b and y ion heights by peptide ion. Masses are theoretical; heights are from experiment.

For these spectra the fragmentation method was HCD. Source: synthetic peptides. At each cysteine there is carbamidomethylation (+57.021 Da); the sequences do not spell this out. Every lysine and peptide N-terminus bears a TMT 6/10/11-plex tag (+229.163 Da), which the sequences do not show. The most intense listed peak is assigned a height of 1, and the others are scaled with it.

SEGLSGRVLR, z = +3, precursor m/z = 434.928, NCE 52
175.119 ... 1.00 = y1
288.203 ... 0.21 = y2
300.701 ... 0.03 = y5^2+
317.202 ... 0.53 = b1
344.217 ... 0.03 = y6^2+
387.271 ... 0.21 = y3
429.269 ... 0.04 = y8^2+
446.245 ... 0.91 = b2
458.756 ... 0.03 = b7^2+
493.791 ... 0.02 = y9^2+
503.266 ... 0.74 = b3
508.290 ... 0.01 = b8^2+
616.350 ... 0.06 = b4
703.382 ... 0.02 = b5
760.404 ... 0.01 = b6

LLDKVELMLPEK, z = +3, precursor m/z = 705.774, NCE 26
376.276 ... 0.05 = y1
514.349 ... 0.10 = b5^2+
571.365 ... 0.15 = b3
578.871 ... 0.25 = b6^2+
602.371 ... 0.65 = y3
635.413 ... 0.15 = b7^2+
700.933 ... 0.35 = b8^2+
715.455 ... 0.10 = y4
757.475 ... 1.00 = b9^2+
772.978 ... 0.25 = y9^2+
846.496 ... 0.05 = y5
870.523 ... 0.05 = b11^2+
887.033 ... 0.05 = y11^2+
959.580 ... 0.05 = y6

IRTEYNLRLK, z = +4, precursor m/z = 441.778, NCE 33
245.184 ... 0.04 = y2^2+
250.181 ... 0.15 = b2^2+
343.254 ... 0.11 = b1
365.226 ... 0.25 = b4^2+
376.276 ... 0.74 = y1
379.776 ... 0.16 = y4^2+
425.917 ... 0.47 = b8^3+
436.798 ... 0.50 = y5^2+
446.758 ... 0.20 = b5^2+
463.612 ... 0.06 = b9^3+
474.619 ... 0.06 = y9^3+
489.360 ... 0.67 = y2
503.780 ... 1.00 = b6^2+
518.329 ... 0.86 = y6^2+
560.322 ... 0.31 = b7^2+
582.851 ... 0.38 = y7^2+
633.374 ... 0.30 = y8^2+
1006.552 ... 0.03 = b6

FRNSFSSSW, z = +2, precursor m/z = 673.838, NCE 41
205.097 ... 1.00 = y1
292.129 ... 0.49 = y2
367.711 ... 0.19 = b4^2+
377.239 ... 0.27 = b1
441.245 ... 0.12 = b5^2+
484.761 ... 0.15 = b6^2+
528.277 ... 0.10 = b7^2+
533.340 ... 0.12 = b2
571.793 ... 0.11 = b8^2+
647.383 ... 0.05 = b3
734.415 ... 0.11 = b4
881.483 ... 0.10 = b5
968.515 ... 0.09 = b6
970.438 ... 0.09 = y8
1055.547 ... 0.05 = b7

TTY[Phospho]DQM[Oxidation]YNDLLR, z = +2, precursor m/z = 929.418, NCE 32
175.119 ... 0.61 = y1
288.203 ... 0.11 = y2
331.218 ... 0.35 = b1
401.287 ... 1.00 = y3
432.266 ... 0.12 = b2
516.314 ... 0.13 = y4
630.357 ... 0.13 = y5
675.295 ... 0.09 = b3
790.322 ... 0.71 = b4
793.420 ... 0.15 = y6
918.381 ... 0.20 = b5
940.456 ... 0.03 = y7
1065.416 ... 0.08 = b6
1068.514 ... 0.19 = y8
1183.541 ... 0.04 = y9
1228.479 ... 0.03 = b7
1426.571 ... 0.04 = y10
1457.549 ... 0.08 = b9
1527.619 ... 0.05 = y11
1570.633 ... 0.03 = b10
1683.718 ... 0.05 = b11

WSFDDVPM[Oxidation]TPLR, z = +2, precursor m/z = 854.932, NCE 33
175.119 ... 0.19 = y1
385.256 ... 0.26 = y3
416.250 ... 0.33 = b1
486.303 ... 0.07 = y4
503.282 ... 0.14 = b2
650.350 ... 0.08 = b3
730.392 ... 0.12 = y6
829.460 ... 0.33 = y7
880.404 ... 1.00 = b5
944.487 ... 0.13 = y8
979.472 ... 0.34 = b6
1059.514 ... 0.04 = y9
1206.582 ... 0.04 = y10
1293.614 ... 0.10 = y11
1324.608 ... 0.04 = b9
1534.745 ... 0.02 = b11

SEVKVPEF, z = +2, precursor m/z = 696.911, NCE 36
166.086 ... 0.01 = y1
295.129 ... 0.03 = y2
317.202 ... 0.14 = b1
392.182 ... 0.21 = y3
446.245 ... 0.52 = b2
451.789 ... 1.00 = b4^2+
491.250 ... 0.03 = y4
501.323 ... 0.84 = b5^2+
545.313 ... 0.36 = b3
549.850 ... 0.05 = b6^2+
614.371 ... 0.40 = b7^2+
848.508 ... 0.18 = y5
902.571 ... 0.20 = b4
947.576 ... 0.05 = y6
1001.640 ... 0.07 = b5
1076.619 ... 0.03 = y7

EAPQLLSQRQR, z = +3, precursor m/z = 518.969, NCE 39
175.119 ... 0.35 = y1
303.178 ... 0.12 = y2
359.213 ... 0.24 = b1
394.230 ... 0.06 = y6^2+
430.250 ... 1.00 = b2
527.303 ... 0.12 = b3
563.328 ... 0.29 = y9^2+
598.847 ... 0.41 = y10^2+
626.864 ... 0.12 = b9^2+
655.361 ... 0.76 = b4
674.369 ... 0.12 = y5
690.893 ... 0.12 = b10^2+
768.445 ... 0.24 = b5

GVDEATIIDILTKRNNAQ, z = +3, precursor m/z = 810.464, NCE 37
287.192 ... 0.09 = b1
386.260 ... 0.11 = b2
501.287 ... 0.46 = b3
530.807 ... 0.09 = y7^2+
587.349 ... 0.10 = y8^2+
602.300 ... 0.12 = y5
630.330 ... 0.20 = b4
643.891 ... 1.00 = y9^2+
701.367 ... 0.29 = b5
757.946 ... 0.13 = y11^2+
802.414 ... 0.48 = b6
814.488 ... 0.09 = y12^2+
900.531 ... 0.09 = y14^2+
914.545 ... 0.09 = b13^2+
915.498 ... 0.24 = b7
959.558 ... 0.09 = y6
1028.583 ... 0.12 = b8
1060.606 ... 0.15 = y7
1143.609 ... 0.33 = b9
1173.690 ... 0.12 = y8
1286.774 ... 0.06 = y9
1401.801 ... 0.09 = y10
1514.885 ... 0.05 = y11